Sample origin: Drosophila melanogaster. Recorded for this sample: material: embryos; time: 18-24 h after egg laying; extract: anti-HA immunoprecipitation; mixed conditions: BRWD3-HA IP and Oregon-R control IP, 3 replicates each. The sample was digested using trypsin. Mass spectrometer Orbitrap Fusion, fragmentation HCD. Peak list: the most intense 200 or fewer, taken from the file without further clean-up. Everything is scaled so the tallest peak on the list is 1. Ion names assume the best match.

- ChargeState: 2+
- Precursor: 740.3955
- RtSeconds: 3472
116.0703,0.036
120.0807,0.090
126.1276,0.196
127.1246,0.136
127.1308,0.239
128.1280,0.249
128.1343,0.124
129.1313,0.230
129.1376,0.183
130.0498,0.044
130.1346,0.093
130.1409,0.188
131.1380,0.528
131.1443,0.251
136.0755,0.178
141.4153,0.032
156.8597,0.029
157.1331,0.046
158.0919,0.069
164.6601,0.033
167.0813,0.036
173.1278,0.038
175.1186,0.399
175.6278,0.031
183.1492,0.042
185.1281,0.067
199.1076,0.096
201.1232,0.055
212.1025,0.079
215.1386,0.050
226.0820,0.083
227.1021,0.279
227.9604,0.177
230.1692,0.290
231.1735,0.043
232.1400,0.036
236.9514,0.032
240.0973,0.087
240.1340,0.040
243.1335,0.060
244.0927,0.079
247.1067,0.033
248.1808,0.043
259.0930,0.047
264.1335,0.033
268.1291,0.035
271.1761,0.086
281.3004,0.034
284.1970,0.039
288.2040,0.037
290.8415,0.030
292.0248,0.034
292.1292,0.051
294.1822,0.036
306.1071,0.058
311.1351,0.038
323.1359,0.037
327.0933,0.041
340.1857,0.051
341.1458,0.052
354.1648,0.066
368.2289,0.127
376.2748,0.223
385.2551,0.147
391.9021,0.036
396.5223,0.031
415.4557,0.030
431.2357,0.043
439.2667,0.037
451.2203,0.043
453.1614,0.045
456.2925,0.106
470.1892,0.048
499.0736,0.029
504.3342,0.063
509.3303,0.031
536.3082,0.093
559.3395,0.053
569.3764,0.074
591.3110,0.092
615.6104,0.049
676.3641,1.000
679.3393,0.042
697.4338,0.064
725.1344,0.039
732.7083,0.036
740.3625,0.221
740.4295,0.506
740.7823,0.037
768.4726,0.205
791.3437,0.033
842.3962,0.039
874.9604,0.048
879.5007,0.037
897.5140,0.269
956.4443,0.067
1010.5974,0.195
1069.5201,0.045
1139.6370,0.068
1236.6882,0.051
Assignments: 131.1380 reporter | 175.1186 y(1) | 897.5140 y(8) | 131.1443 reporter | 128.1280 reporter | 127.1308 reporter | 129.1313 reporter | 768.4726 y(7) | 126.1276 reporter | 1010.5974 y(9) | 130.1409 reporter | 129.1376 reporter | 385.2551 y(3) | 127.1246 reporter | 368.2289 y(3)-NH3 | 128.1343 reporter | 456.2925 y(4) | 130.1346 reporter | 271.1761 y(2)-NH3 | 226.0820 b(2)-H2O | 244.0927 b(2) | 569.3764 y(5) | 158.0919 y(1)-NH3 | 1139.6370 y(10) | 697.4338 y(6) | 341.1458 b(3) | 1236.6882 y(11) | 340.1857 int. PEI | 470.1892 b(4) | 453.1614 b(4)-NH3 | 288.2040 y(2) | 879.5007 y(8)-H2O | 439.2667 y(4)-NH3 | 323.1359 b(3)-H2O
Candidate peptides:
1) [+42.0106]-SNPEIEAQLAPLR	99%
Molecular formula: C64H106N18O22
Calculated mass: 1478.7729 Da
Precursor mass error: +2.4 ppm
Explained intensity: 46%
Bonds covered: 11 of 12
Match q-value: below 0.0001
Measured neutral mass: 1478.776 Da